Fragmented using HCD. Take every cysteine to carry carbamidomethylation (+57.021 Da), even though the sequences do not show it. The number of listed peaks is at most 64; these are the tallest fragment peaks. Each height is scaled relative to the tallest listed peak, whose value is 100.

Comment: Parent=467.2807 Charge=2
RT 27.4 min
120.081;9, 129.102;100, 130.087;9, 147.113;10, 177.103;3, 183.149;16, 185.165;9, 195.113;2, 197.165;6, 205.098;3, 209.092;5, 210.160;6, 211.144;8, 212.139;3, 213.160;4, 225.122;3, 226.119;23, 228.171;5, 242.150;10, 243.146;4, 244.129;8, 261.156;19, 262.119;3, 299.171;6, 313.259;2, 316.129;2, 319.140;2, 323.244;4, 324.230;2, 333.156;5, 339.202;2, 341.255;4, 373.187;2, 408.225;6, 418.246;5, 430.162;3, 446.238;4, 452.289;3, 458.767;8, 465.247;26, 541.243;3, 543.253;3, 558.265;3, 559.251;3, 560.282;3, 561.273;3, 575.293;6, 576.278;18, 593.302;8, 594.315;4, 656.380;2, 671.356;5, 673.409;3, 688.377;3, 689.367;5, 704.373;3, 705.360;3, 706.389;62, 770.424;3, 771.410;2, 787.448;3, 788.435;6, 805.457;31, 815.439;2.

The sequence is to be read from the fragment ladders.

Precursor: m/z 467.2807; charge: 2+; neutral mass: 932.547 Da.

y fragments, read from the C-terminus, starting with one water and one proton (19.018):
y1 147.113: +128.095 = K
y2 261.156: +114.043 = N
y3 408.225: +147.069 = F
y4 465.247: +57.022 = G
y5 593.302: +128.055 = Q
y6 706.389: +113.087 = L/I
y7 805.457: +99.068 = V
Going from the last y ion to the whole peptide (MH+): 128.10 = K

b ladder as read from the N-terminus, with a proton (1.007) as the base:
b2 228.171: +227.164 = perhaps K + V (order unknown)
b3 341.255: +113.084 = L/I
b(n) 673.409: +332.154 = a gap, not read here
b(n) 787.448: +114.039 = N
Step from the final b ion to the whole peptide (MH+ - H2O): 128.10 = K

Answer: the peptide is KVLQGFNK, with calculated mass 932.544 Da. Caveat: nothing in these steps tells L from I.

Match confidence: 99%
Peak assignments:
y1 147.113
y2 261.156
y3 408.225
y4 465.247
y5 593.302
y6 706.389
y7 805.457
b2 228.171
b3 341.255
b6 673.409
b7 787.448
y1-H2O 129.102
y1-NH3 130.087
y2-H2O 243.146
y2-NH3 244.129
y5-NH3 576.278
y6-NH3 689.367
y7-NH3 788.435
b2-H2O 210.160
b2-NH3 211.144
b3-H2O 323.244
b3-NH3 324.230
b4-NH3 452.289
b6-NH3 656.380
b7-NH3 770.424
a3 313.259
precursor-NH3++ 458.767
internal GF-CO 177.103
internal VL-CO 185.165
internal GF 205.098
internal VL 213.160
internal LQ 242.150
internal FN 262.119
internal LQG 299.171
internal GFN 319.140
internal QGF 333.156
internal LQGF 446.238
immonium F 120.081